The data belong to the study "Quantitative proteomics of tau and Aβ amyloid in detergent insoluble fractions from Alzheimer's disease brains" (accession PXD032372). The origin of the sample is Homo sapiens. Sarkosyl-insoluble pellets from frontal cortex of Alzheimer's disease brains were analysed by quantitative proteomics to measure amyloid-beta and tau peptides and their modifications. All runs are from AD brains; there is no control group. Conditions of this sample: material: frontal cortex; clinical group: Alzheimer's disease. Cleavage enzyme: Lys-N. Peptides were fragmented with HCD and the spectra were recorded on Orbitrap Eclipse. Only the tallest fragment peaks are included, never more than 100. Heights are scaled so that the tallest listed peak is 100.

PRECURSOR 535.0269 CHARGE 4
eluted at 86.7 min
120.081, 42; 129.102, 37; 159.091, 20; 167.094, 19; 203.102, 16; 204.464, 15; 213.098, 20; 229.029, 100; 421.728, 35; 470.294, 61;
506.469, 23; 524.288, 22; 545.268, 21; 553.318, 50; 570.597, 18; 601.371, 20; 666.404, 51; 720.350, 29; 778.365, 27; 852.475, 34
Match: KEVLLDEDDDLWIALRH(cam) - 0.40
Precursor neutral mass: 2136.078 Da
Assignments: W immonium (159.091); y1+ (213.098); b4+ (470.294); y4+ (553.318); y5+ (666.404); y11++ (720.350); y6+ (852.475)